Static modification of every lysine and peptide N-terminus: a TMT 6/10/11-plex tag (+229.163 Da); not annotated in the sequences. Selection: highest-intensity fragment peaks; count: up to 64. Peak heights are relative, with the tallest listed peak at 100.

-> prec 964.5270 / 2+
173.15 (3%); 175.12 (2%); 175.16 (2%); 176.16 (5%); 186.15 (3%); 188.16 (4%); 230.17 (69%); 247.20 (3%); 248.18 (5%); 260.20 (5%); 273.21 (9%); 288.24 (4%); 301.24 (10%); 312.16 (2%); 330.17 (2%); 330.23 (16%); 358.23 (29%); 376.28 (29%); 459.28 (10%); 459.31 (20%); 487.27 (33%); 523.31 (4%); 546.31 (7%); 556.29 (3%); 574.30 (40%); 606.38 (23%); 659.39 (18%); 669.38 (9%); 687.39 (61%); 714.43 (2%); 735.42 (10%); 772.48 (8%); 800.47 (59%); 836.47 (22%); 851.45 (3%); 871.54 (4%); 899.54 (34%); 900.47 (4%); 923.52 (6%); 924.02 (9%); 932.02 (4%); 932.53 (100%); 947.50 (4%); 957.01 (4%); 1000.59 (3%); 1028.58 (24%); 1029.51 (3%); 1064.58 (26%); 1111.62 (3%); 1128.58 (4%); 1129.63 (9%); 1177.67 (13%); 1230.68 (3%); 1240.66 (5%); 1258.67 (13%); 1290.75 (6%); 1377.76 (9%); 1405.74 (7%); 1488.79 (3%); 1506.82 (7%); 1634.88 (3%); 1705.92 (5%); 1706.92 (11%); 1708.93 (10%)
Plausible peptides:
- QESLIVETEFM(ox)K, 99%
Modified residues: oxidation on M11
Elemental formula: C80[13C]8H144N16[15N]2O27S
Calculated monoisotopic mass: 1927.0378 Da
Precursor mass error: +0.8 ppm
Explained intensity: 86%
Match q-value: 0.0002
Neutral mass: 1927.039 Da
What each peak is:
376.28 → y1
523.31 → y2
900.47 → y5
1029.51 → y6
1128.58 → y7
358.23 → b1
487.27 → b2
574.30 → b3
687.39 → b4
800.47 → b5
899.54 → b6
1028.58 → b7
1129.63 → b8
1258.67 → b9
1405.74 → b10
459.31 → y2-CH4SO
606.38 → y3-CH4SO
735.42 → y4-CH4SO
836.47 → y5-CH4SO
1064.58 → y7-CH4SO
1177.67 → y8-CH4SO
1290.75 → y9-CH4SO
1506.82 → y11-CH4SO
556.29 → b3-H2O
669.38 → b4-H2O
1111.62 → b8-H2O
1240.66 → b9-H2O
1488.79 → b11-CH4SO
330.23 → a1
459.28 → a2
546.31 → a3
659.39 → a4
772.48 → a5
871.54 → a6
1000.59 → a7
1230.68 → a9
932.53 → prec-CH4SO++
312.16 → int(ESL-H2O)
330.17 → int(ESL)
230.17 → whole tag

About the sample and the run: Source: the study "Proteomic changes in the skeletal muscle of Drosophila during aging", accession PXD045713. Biological source: Drosophila melanogaster. The sample: run type: fraction series; strain: w1118; material: thorax (skeletal muscle), male; mixed conditions: age 1 week and 8 weeks; fraction: 12. Protease: trypsin. Acquisition: HCD on Orbitrap Fusion.